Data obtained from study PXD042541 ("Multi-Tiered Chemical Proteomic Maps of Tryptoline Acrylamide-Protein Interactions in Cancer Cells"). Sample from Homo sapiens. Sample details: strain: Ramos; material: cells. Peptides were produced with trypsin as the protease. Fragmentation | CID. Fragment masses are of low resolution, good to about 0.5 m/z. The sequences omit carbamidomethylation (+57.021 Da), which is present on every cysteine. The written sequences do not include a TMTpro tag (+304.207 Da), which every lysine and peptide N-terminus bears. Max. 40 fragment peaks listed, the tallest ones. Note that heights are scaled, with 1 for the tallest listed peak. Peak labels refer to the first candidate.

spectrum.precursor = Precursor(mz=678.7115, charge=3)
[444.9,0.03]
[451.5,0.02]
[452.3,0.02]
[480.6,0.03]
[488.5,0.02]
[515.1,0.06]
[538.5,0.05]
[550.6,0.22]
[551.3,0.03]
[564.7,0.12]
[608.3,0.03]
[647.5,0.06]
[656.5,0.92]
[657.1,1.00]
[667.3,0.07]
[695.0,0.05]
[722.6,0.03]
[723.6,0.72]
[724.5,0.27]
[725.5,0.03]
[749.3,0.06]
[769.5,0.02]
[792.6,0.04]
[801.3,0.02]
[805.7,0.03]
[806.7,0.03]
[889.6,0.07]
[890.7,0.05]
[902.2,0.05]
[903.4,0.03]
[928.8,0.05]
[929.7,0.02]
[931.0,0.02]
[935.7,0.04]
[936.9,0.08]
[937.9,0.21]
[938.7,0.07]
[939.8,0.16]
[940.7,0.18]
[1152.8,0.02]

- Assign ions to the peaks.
  - 538.5: y4
- 550.6: y6++
- 656.5: y8++
- 452.3: b1
- 723.6: b4
- 935.7: b6
- 749.3: b8++
- 805.7: b9++
- 724.5: b4 13C

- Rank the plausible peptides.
  FGVDPDKELSYR (99%)